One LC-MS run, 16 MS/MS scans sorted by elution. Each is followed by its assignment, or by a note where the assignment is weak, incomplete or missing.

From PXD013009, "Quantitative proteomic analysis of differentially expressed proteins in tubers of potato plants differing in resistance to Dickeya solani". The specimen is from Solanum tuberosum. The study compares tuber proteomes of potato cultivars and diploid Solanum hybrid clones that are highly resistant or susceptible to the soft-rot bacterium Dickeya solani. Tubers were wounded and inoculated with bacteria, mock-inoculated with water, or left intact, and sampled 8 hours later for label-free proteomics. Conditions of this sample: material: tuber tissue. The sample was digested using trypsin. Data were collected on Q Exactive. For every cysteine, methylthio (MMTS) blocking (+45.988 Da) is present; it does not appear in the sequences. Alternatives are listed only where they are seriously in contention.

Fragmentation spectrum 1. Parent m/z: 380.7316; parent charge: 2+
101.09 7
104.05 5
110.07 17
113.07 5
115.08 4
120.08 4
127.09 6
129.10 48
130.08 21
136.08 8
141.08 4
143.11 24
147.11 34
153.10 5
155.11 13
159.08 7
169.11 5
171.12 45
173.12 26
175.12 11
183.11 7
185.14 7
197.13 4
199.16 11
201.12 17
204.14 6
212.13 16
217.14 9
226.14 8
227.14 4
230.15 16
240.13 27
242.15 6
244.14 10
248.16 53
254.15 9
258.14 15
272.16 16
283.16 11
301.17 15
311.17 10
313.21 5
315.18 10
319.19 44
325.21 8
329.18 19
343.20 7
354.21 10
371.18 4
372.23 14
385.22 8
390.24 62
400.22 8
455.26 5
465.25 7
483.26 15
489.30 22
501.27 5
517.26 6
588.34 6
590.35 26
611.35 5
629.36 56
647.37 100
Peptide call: IGTVAATK (0.99)
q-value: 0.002
Fragment annotation: 129.10 y1-H2O+, 130.08 y1-NH3+, 147.11 y1+, 153.10 b2-H2O+, 159.08 internal GT, 230.15 y2-H2O+, 240.13 internal GTV-H2O, 242.15 internal VAA, 248.16 y2+, 254.15 b3-H2O+, 258.14 internal GTV, 272.16 b3+, 315.18 y7-H2O++, 319.19 y3+, 329.18 internal GTVA, 343.20 internal TVAA, 372.23 y4-H2O+, 390.24 y4+, 489.30 y5+, 590.35 y6+, 629.36 y7-H2O+, 647.37 y7+

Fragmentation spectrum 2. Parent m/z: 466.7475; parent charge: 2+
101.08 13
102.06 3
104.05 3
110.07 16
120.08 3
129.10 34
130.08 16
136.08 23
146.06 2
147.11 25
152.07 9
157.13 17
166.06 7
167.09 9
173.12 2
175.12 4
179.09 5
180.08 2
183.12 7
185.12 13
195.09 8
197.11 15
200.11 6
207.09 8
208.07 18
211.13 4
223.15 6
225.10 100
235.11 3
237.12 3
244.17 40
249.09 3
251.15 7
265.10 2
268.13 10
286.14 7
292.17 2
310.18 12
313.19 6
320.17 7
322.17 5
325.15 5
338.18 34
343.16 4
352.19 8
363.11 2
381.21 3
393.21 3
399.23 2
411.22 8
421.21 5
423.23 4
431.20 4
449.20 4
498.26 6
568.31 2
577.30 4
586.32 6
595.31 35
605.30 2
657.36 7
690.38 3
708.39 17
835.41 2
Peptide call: SHLPSTYK (0.99)
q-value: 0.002
Fragment annotation: 110.07 H immonium, 129.10 y1-H2O+, 130.08 y1-NH3+, 136.08 Y immonium, 147.11 y1+, 197.11 a2+, 223.15 internal HL-CO, 225.10 b2+, 251.15 internal HL, 268.13 internal PST-H2O, 286.14 internal PST, 292.17 y2-H2O+, 310.18 y2+, 320.17 b3-H2O+, 338.18 b3+, 393.21 y3-H2O+, 399.23 internal LPST, 411.22 y3+, 423.23 y7++, 449.20 internal PSTY, 498.26 y4+, 577.30 y5-H2O+, 595.31 y5+, 605.30 b6-H2O+, 690.38 y6-H2O+, 708.39 y6+

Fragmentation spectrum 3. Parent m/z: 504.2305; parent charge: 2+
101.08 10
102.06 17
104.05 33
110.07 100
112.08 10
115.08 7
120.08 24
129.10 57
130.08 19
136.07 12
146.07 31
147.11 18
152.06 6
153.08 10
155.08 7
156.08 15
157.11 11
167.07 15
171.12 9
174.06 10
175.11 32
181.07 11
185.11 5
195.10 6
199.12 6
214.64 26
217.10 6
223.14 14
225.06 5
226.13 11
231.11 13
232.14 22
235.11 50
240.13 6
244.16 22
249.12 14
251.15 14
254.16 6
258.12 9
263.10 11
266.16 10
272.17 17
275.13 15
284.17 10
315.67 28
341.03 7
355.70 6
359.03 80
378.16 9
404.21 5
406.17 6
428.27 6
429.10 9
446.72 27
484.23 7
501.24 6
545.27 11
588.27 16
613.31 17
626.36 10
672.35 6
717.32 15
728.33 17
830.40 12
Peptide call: DFDSDRPR (0.70)
Fragment annotation: 120.08 F immonium, 235.11 a2+, 254.16 y2-H2O+, 263.10 b2+, 272.17 y2+, 315.67 y5++, 428.27 y3+, 446.72 y7++, 613.31 y5-NH3+, 728.33 y6-NH3+

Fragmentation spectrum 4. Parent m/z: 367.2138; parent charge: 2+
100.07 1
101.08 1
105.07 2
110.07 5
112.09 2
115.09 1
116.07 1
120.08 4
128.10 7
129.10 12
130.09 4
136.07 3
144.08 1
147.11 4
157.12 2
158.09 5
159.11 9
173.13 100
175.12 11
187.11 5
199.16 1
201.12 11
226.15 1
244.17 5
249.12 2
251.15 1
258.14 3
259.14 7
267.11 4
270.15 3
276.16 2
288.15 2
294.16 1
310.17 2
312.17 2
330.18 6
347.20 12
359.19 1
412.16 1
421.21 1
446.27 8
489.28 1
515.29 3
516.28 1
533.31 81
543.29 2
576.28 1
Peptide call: no reliable match

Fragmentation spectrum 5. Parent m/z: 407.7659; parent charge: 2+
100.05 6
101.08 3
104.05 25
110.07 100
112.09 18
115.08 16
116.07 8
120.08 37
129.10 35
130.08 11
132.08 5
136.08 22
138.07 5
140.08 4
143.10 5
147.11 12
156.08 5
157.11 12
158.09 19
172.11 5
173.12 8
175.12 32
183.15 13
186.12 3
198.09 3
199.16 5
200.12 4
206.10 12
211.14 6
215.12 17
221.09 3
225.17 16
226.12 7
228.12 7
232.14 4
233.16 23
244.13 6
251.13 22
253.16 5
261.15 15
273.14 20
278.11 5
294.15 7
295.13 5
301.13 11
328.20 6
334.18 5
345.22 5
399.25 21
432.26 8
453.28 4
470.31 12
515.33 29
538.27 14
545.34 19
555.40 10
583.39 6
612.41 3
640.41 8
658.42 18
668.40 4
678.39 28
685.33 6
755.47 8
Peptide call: LRLSGIR (0.30); alternatively LRISGLR (0.30); alternatively ITVRIGR (0.05)
Fragment annotation for the leading candidate: 112.09 R-NH3 immonium, 157.11 y1-H2O+, 158.09 y1-NH3+, 175.12 y1+, 328.20 y3-NH3+, 345.22 y3+, 399.25 precursor-NH3++, 432.26 y4+, 453.28 b4-NH3+, 470.31 b4+, 545.34 y5+, 640.41 b6+

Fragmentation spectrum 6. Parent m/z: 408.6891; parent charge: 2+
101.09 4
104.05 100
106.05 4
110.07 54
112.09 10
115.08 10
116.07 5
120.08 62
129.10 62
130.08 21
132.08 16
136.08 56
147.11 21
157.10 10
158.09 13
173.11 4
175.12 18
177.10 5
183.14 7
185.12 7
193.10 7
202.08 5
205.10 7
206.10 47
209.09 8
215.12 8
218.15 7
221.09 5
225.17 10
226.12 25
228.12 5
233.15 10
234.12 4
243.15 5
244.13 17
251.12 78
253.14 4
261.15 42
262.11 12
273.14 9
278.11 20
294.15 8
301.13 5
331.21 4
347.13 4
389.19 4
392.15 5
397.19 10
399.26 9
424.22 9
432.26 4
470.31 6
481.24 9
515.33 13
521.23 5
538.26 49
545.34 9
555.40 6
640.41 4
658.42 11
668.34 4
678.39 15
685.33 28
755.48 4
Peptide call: MFGGYNK (0.98)
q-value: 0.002
Fragment annotation: 104.05 M immonium, 120.08 F immonium, 129.10 y1-H2O+, 136.08 Y immonium, 147.11 y1+, 177.10 internal FG-CO, 193.10 internal GY-CO, 205.10 internal FG, 221.09 internal GY, 243.15 y2-H2O+, 244.13 y2-NH3+, 251.12 a2+, 261.15 y2+, 278.11 internal YN, 424.22 y3+, 481.24 y4+, 521.23 y5-NH3+, 538.26 y5+, 685.33 y6+

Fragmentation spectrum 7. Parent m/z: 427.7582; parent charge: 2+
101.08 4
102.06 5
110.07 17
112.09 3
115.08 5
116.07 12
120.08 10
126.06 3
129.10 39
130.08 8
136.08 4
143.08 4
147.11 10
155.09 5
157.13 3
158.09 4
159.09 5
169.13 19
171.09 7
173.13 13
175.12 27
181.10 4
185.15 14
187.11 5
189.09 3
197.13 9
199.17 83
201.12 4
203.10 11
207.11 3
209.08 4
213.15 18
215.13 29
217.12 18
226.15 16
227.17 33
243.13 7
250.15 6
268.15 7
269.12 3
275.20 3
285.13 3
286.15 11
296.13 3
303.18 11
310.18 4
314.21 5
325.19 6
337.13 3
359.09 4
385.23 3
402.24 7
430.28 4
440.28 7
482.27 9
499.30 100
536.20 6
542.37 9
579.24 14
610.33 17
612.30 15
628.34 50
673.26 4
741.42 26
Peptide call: ILEPVQR (0.98)
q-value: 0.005
Fragment annotation: 112.09 R-NH3 immonium, 158.09 y1-NH3+, 175.12 y1+, 250.15 y4++, 286.15 y2-NH3+, 303.18 y2+, 325.19 internal PVQ, 402.24 y3+, 482.27 y4-NH3+, 499.30 y4+, 610.33 y5-H2O+, 628.34 y5+, 741.42 y6+

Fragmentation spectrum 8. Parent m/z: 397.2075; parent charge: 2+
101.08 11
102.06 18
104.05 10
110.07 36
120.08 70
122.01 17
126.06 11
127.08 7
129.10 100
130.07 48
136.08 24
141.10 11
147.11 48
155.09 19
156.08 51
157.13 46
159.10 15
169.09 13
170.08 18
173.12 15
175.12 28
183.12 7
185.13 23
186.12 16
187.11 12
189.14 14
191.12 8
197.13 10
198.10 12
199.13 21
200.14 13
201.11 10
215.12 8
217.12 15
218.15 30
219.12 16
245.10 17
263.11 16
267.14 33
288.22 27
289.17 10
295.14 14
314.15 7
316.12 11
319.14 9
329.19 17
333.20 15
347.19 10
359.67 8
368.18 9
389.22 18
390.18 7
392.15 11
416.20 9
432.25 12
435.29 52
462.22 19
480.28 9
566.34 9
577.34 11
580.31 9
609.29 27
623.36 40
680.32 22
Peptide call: LAFDEAK (0.95)
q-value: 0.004
Fragment annotation: 120.08 F immonium, 129.10 y1-H2O+, 147.11 y1+, 157.13 a2+, 185.13 b2+, 200.14 y2-H2O+, 218.15 y2+, 347.19 y3+, 392.15 internal FDE, 462.22 y4+, 609.29 y5+, 680.32 y6+

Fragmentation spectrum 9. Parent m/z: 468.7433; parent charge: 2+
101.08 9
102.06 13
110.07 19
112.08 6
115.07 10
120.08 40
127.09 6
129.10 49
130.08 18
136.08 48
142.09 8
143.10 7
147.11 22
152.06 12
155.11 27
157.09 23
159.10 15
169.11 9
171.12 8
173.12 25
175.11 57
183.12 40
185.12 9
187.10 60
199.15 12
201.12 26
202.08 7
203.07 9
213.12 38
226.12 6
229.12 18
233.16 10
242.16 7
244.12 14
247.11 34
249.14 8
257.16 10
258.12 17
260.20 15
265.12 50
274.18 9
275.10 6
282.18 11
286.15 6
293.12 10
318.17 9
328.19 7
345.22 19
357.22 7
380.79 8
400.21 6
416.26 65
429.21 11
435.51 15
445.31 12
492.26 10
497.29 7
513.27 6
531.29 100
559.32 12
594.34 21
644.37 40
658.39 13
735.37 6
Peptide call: EYIDAAVR (0.70)
Fragment annotation: 136.08 Y immonium, 257.16 y2-NH3+, 265.12 a2+, 275.10 b2-H2O+, 293.12 b2+, 345.22 y3+, 416.26 y4+, 513.27 y5-H2O+, 531.29 y5+, 644.37 y6+

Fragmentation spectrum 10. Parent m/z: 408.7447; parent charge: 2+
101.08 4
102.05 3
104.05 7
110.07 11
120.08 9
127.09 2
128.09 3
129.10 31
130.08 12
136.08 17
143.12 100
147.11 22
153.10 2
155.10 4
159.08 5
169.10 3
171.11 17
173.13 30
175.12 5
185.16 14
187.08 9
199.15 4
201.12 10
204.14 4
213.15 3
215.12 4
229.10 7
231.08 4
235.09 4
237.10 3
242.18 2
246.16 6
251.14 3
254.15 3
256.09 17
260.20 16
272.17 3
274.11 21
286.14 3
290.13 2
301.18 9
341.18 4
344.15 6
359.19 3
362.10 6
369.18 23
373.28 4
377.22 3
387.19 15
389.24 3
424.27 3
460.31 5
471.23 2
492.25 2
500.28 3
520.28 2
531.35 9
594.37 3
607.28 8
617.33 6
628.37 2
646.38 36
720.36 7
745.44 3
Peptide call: AVDASLIK (0.98)
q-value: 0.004
Fragment annotation: 129.10 y1-H2O+, 143.12 a2+, 147.11 y1+, 153.10 b2-H2O+, 171.11 b2+, 260.20 y2+, 286.14 b3+, 373.28 y3+, 460.31 y4+, 531.35 y5+, 628.37 y6-H2O+, 646.38 y6+, 745.44 y7+

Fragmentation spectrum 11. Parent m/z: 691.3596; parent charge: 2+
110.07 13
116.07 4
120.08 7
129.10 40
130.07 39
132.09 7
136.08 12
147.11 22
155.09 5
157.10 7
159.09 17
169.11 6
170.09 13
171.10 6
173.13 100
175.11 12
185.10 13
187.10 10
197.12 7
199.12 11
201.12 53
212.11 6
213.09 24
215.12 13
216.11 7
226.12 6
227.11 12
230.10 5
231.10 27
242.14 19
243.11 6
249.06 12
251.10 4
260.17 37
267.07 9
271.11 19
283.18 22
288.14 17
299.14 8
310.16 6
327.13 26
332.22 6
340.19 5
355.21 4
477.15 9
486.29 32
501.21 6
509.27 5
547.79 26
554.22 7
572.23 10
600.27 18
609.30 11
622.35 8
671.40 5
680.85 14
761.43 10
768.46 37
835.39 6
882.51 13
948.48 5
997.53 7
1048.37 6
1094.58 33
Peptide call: WTPDNPGKPELK (0.98)
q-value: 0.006
Fragment annotation: 159.09 W immonium, 486.29 y4+, 609.30 b11-H2O++, 768.46 y7+, 882.51 y8+, 997.53 y9+, 1094.58 y10+

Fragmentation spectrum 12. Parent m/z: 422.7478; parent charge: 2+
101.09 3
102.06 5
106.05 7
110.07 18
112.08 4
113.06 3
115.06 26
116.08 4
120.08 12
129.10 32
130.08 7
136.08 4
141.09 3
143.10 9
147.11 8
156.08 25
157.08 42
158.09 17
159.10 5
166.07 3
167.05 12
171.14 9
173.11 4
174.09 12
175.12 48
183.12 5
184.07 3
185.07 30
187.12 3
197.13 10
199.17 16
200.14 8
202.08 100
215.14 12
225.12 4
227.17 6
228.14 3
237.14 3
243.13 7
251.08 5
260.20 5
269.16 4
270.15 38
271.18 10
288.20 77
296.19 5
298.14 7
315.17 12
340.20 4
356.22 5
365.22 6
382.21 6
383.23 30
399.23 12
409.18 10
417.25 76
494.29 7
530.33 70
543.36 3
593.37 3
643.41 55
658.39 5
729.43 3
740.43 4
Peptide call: NSLIELR (0.25); alternatively NSILELR (0.25); alternatively NSLLELR (0.25)
I/L variants: identical fragment masses.
Fragment annotation for the leading candidate: 102.06 E immonium, 158.09 y1-NH3+, 174.09 a2+, 175.12 y1+, 202.08 b2+, 215.14 internal IE-CO, 243.13 internal IE, 288.20 y2+, 298.14 b3-NH3+, 315.17 b3+, 356.22 internal LIE, 399.23 y3-H2O+, 417.25 y3+, 530.33 y4+, 643.41 y5+

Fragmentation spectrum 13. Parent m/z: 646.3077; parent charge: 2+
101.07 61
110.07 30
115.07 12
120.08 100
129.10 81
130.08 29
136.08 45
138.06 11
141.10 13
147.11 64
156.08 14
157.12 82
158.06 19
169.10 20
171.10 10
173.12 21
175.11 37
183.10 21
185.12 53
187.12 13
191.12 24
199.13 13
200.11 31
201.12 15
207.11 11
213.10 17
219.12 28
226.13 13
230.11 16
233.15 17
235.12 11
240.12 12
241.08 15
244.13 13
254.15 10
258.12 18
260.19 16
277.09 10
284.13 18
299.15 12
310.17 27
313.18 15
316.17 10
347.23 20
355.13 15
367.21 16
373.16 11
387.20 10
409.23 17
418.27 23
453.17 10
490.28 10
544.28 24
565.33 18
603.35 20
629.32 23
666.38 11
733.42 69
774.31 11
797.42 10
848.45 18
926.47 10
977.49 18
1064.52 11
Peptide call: FAM[+15.9949]EMSAVVYK (0.55)
Fragment annotation: 120.08 F immonium, 136.08 Y immonium, 191.12 a2+, 219.12 b2+, 310.17 y2+, 666.38 y6+, 797.42 y7+, 926.47 y8+
Likely interfering peptide: LAQEDPAFASIK (2+), giving 347.23 y3+, 418.27 y4+, 565.33 y5+, 733.42 y7+, 848.45 y8+, 977.49 y9+

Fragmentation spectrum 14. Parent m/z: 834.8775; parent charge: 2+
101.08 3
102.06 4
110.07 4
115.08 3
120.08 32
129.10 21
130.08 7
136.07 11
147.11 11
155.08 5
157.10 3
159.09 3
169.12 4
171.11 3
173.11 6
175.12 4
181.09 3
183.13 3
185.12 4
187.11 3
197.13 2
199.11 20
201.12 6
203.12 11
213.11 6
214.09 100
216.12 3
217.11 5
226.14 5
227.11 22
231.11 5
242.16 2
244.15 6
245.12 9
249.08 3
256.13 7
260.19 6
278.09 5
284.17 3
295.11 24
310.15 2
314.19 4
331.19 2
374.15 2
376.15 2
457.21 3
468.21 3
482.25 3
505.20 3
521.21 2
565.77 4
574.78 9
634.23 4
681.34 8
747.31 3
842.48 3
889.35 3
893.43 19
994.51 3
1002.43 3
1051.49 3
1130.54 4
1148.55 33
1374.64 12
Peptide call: FM[+15.9949]PEPGTPDYEELK (0.85)
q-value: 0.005
Fragment annotation: 102.06 E immonium, 120.08 F immonium, 129.10 y1-H2O+, 256.13 internal PGT, 295.11 b2+, 376.15 internal PDY, 457.21 b4-CH4SO+, 468.21 internal PGTPD, 505.20 internal PDYE, 521.21 b4+, 565.77 y10-H2O++, 574.78 y10++, 634.23 internal PDYEE, 681.34 y5+, 893.43 y7+, 1051.49 y9+, 1130.54 y10-H2O+, 1148.55 y10+, 1374.64 y12+

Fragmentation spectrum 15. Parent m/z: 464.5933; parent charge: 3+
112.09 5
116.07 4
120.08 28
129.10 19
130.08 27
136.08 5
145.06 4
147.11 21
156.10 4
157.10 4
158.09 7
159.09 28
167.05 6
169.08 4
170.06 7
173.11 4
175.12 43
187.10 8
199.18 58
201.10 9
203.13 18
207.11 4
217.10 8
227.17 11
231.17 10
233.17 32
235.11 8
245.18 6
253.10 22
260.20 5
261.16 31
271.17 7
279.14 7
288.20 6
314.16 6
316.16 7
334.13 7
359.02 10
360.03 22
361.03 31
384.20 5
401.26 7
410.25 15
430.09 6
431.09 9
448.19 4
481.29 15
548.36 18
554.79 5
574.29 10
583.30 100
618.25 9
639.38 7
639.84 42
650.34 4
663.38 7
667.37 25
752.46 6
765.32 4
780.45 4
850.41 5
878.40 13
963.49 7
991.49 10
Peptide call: LLGSSDRDFLIR (0.99)
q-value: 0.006
Fragment annotation: 112.09 R-NH3 immonium, 120.08 F immonium, 158.09 y1-NH3+, 175.12 y1+, 199.18 a2+, 410.25 y6++, 548.36 y4+, 554.79 y9++, 574.29 y10-H2O++, 583.30 y10++, 639.84 y11++, 663.38 y5+, 963.49 a9+, 991.49 b9+

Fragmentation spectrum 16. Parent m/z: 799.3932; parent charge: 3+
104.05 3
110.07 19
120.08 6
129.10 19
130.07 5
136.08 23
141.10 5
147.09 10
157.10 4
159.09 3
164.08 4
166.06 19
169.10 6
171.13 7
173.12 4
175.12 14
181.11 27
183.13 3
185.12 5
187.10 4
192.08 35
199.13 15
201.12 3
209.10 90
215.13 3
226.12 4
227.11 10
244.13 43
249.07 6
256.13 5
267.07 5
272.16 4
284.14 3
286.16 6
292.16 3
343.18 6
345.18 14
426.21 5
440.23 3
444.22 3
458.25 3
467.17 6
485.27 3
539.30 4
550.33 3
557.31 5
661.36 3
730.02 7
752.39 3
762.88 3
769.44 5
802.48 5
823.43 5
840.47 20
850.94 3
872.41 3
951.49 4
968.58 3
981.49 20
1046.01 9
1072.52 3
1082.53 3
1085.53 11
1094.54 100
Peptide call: AHPEGGFYSETFRDNSVILTR (0.90)
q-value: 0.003
Fragment annotation: 110.07 H immonium, 120.08 F immonium, 175.12 y1+, 181.11 a2+, 209.10 b2+, 661.36 y11++, 730.02 y19+++, 802.48 y7+, 850.94 y14++, 981.49 y17++, 1046.01 y18++, 1085.53 y19-H2O++, 1094.54 y19++
Likely interfering peptide: APSSGLMQASDVYIR (2+), giving 256.13 b3+, 550.33 y4+, 752.39 y6+, 823.43 y7+, 951.49 y8+, 1082.53 y9+